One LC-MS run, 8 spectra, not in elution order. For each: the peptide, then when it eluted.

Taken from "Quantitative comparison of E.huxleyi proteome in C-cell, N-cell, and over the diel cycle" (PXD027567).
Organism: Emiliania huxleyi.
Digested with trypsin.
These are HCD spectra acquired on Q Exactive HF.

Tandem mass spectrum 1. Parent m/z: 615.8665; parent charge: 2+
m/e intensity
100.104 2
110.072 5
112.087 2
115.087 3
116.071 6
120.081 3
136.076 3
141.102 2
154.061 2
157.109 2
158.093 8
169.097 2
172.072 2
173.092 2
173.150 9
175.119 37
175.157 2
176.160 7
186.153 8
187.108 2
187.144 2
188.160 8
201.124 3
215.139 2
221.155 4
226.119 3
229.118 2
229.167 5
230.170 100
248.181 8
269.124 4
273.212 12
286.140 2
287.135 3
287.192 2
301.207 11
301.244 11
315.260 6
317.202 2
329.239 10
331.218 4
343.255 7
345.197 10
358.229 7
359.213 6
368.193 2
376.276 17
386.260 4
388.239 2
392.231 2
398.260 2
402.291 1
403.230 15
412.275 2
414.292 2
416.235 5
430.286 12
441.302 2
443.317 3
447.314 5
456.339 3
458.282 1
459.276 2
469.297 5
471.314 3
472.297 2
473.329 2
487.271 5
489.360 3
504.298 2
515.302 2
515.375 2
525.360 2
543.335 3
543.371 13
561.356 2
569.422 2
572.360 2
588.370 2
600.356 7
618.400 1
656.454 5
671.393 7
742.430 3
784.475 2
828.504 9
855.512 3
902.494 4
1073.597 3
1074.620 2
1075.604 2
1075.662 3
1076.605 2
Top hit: (tmt)-VTLIGDVER
Confidence: very strong
Peaks accounted for: 112.087 imm(R-17), 157.109 y1-18, 158.093 y1-17, 175.119 y1, 230.170 cleaved tag, 286.140 internal-IGD, 287.135 y2-17, 301.244 a1, 329.239 b1, 402.291 a2, 403.230 y3, 412.275 b2-18, 430.286 b2, 515.375 a3, 525.360 b3-18, 543.371 b3, 656.454 b4, 828.504 b6, 902.494 y8
Retention time: 122.0 min

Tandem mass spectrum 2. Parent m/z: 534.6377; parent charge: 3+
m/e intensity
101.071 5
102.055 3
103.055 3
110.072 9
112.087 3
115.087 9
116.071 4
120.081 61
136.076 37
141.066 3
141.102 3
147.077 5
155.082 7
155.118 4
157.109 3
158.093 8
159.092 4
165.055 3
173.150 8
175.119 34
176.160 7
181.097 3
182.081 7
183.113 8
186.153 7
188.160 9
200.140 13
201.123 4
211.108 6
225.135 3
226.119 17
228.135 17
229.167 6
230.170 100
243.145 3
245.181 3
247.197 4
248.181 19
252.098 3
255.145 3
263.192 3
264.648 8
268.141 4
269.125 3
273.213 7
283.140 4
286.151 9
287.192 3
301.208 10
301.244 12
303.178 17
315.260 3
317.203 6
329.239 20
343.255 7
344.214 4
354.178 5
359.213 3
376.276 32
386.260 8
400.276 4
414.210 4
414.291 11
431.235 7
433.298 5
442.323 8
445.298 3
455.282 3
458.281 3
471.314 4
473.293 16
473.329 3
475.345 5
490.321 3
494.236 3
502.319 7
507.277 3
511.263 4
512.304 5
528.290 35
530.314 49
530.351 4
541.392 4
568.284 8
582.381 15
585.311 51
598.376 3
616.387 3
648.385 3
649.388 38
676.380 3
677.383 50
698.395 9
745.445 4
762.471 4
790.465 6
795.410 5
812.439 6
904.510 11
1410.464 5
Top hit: (tmt)-VGSGFINLGPQQR
Confidence: very strong
Peaks accounted for: 101.071 imm(Q), 112.087 imm(R-17), 120.081 imm(F), 155.082 internal-GP, 157.109 y1-18, 158.093 y1-17, 175.119 y1, 200.140 internal-IN-28, 226.119 internal-PQ, 228.135 internal-IN, 230.170 cleaved tag, 264.648 y4^2+, 283.140 internal-GPQ, 286.151 y2-17, 301.244 a1, 303.178 y2, 329.239 b1, 354.178 internal-PQQ, 386.260 b2, 414.210 y3-17, 431.235 y3, 445.298 a3, 455.282 b3-18, 473.293 b3, 502.319 a4, 511.263 y4-17, 512.304 b4-18, 528.290 y4, 530.314 b4, 568.284 y5-17, 585.311 y5, 649.388 a5, 677.383 b5, 698.395 y6, 762.471 a6, 790.465 b6, 795.410 y7-17, 812.439 y7, 904.510 b7
Retention time: 139.3 min

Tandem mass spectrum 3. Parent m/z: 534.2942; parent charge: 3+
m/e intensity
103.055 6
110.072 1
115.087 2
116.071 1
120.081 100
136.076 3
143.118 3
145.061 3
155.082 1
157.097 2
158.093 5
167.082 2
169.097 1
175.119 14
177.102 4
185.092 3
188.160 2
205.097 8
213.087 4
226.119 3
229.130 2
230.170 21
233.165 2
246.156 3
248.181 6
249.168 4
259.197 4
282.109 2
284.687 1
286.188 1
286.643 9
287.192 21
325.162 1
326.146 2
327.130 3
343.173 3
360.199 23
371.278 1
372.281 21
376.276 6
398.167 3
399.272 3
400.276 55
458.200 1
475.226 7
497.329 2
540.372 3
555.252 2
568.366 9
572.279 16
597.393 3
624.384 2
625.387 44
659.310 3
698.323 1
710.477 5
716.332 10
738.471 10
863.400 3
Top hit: (tmt)-GIPAGLFGSPDNAR
Confidence: very strong
Peaks accounted for: 120.081 imm(F), 145.061 internal-GS, 157.097 internal-SP-28, 158.093 y1-17, 167.082 internal-SP-18, 169.097 internal-PA, 175.119 y1, 177.102 internal-FG-28, 185.092 internal-SP, 205.097 internal-FG, 213.087 internal-PD, 226.119 internal-PAG, 229.130 y2-17, 230.170 cleaved tag, 246.156 y2, 259.197 a1, 286.643 y5^2+, 287.192 b1, 327.130 internal-PDN, 343.173 y3-17, 360.199 y3, 372.281 a2, 398.167 internal-PDNA, 400.276 b2, 458.200 y4-17, 475.226 y4, 497.329 b3, 540.372 a4, 555.252 y5-17, 568.366 b4, 572.279 y5, 597.393 a5, 625.387 b5, 659.310 y6, 698.323 y7-18, 710.477 a6, 716.332 y7, 738.471 b6, 863.400 y8
Retention time: 152.8 min

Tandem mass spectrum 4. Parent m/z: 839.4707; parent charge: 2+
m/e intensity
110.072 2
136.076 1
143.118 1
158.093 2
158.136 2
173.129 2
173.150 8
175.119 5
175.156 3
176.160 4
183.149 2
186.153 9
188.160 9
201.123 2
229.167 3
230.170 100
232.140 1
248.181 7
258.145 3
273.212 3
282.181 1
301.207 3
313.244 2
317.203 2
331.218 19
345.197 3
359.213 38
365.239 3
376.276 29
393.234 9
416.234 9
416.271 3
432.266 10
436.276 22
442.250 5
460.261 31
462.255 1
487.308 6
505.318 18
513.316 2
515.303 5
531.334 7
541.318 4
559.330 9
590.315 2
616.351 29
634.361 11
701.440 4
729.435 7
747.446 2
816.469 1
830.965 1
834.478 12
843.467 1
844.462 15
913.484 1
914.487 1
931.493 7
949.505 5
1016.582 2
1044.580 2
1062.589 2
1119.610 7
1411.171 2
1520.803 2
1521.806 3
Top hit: (tmt)-ETVGIDSIEEK(tmt)
Confidence: very strong
Peaks accounted for: 173.129 internal-TV-28, 201.123 internal-TV, 230.170 cleaved tag, 258.145 internal-TVG, 331.218 a1, 359.213 b1, 376.276 y1, 432.266 a2, 442.250 b2-18, 460.261 b2, 487.308 y2-18, 505.318 y2, 531.334 a3, 541.318 b3-18, 559.330 b3, 616.351 b4, 634.361 y3, 701.440 a5, 729.435 b5, 747.446 y4, 816.469 y5-18, 834.478 y5, 844.462 b6, 913.484 b7-18, 914.487 b7-18 isotope, 931.493 b7, 949.505 y6, 1016.582 a8, 1044.580 b8, 1062.589 y7, 1119.610 y8
Retention time: 126.1 min

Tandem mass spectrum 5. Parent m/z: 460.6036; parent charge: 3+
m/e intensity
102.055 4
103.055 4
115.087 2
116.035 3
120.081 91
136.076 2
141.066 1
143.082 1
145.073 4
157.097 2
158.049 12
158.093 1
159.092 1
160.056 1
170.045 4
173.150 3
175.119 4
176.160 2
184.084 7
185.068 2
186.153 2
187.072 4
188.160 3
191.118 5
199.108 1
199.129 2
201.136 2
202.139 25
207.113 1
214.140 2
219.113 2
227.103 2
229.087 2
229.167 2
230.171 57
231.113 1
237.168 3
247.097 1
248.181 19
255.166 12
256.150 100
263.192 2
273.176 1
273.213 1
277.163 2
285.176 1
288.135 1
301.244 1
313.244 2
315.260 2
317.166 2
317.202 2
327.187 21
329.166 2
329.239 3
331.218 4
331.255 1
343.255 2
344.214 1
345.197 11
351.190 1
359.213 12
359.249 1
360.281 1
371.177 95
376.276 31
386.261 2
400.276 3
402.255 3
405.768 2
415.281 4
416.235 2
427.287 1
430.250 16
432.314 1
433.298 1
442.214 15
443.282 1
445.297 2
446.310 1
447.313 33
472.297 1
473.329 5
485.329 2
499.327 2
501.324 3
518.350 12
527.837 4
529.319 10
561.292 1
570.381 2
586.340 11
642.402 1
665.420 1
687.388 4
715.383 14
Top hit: (tmt)-EAVGEFAAK(tmt)
Confidence: very strong
Peaks accounted for: 102.055 imm(E), 120.081 imm(F), 230.171 cleaved tag, 331.218 a1, 359.213 b1, 359.249 y1-17, 376.276 y1, 402.255 a2, 430.250 b2, 447.313 y2, 501.324 a3, 518.350 y3, 529.319 b3, 586.340 b4, 665.420 y4, 687.388 a5, 715.383 b5
Retention time: 91.2 min

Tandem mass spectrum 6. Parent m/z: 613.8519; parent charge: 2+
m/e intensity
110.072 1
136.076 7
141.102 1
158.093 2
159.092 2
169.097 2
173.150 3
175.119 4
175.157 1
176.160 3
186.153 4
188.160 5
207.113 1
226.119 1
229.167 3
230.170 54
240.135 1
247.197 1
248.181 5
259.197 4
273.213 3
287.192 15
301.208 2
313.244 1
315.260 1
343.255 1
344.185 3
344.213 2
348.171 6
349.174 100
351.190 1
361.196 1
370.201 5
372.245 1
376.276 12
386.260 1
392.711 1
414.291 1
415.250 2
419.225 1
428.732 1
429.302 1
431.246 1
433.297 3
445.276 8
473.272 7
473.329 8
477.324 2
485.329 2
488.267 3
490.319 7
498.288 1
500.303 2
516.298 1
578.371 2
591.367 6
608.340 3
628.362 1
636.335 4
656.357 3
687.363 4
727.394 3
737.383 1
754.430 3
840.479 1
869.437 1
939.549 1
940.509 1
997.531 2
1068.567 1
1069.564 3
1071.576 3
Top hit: (tmt)-GWYTGGK(tmt)
Confidence: very strong
Peaks accounted for: 136.076 imm(Y), 159.092 imm(W), 230.170 cleaved tag, 259.197 a1, 287.192 b1, 376.276 y1, 433.297 y2, 445.276 a2, 473.272 b2, 490.319 y3, 591.367 y4, 608.340 a3, 636.335 b3, 737.383 b4, 754.430 y5, 940.509 y6
Retention time: 80.0 min

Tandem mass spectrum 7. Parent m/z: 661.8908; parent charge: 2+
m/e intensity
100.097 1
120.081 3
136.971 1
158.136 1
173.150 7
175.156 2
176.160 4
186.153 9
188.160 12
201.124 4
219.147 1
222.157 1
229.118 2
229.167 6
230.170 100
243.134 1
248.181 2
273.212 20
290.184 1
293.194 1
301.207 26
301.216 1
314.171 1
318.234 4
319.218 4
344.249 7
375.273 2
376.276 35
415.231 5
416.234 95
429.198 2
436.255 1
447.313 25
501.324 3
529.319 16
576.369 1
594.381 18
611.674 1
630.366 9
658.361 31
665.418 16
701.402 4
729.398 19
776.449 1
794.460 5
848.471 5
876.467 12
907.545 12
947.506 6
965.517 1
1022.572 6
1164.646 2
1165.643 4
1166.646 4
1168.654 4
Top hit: (tmt)-ADLEAFAK(tmt)
Confidence: very strong
Peaks accounted for: 120.081 imm(F), 201.124 internal-DL-28, 229.118 internal-DL, 230.170 cleaved tag, 243.134 internal-LE, 273.212 a1, 301.207 b1, 314.171 internal-LEA, 376.276 y1, 416.234 b2, 429.198 internal-DLEA, 447.313 y2, 501.324 a3, 529.319 b3, 576.369 y3-18, 594.381 y3, 630.366 a4, 658.361 b4, 665.418 y4, 701.402 a5, 729.398 b5, 776.449 y5-18, 794.460 y5, 848.471 a6, 876.467 b6, 907.545 y6, 947.506 b7, 1022.572 y7
Retention time: 135.5 min

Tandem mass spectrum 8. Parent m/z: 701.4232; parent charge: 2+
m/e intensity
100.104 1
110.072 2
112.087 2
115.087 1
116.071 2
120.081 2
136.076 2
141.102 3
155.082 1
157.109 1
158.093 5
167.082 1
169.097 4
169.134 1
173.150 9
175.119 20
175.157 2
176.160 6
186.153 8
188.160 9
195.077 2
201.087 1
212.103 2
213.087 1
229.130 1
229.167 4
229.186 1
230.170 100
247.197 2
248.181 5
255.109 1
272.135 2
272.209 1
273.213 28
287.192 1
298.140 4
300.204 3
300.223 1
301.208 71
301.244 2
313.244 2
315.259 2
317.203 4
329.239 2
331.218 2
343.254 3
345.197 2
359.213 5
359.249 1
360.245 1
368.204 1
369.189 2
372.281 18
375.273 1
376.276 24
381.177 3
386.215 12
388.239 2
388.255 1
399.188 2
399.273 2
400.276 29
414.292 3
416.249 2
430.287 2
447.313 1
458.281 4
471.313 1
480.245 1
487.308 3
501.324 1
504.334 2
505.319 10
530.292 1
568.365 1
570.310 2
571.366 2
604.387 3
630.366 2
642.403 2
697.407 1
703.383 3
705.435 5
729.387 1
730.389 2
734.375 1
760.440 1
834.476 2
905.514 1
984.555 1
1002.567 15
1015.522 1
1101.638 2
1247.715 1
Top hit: (tmt)-AVPAETVEK(tmt)
Confidence: very strong
Peaks accounted for: 141.102 internal-PA-28, 169.097 internal-PA, 201.087 internal-AE, 230.170 cleaved tag, 273.213 a1, 298.140 internal-PAE, 301.208 b1, 359.249 y1-17, 372.281 a2, 376.276 y1, 399.188 internal-PAET, 400.276 b2, 487.308 y2-18, 505.319 y2, 568.365 b4, 604.387 y3, 697.407 b5, 705.435 y4, 834.476 y5, 905.514 y6, 984.555 y7-18, 1002.567 y7, 1101.638 y8
Retention time: 69.4 min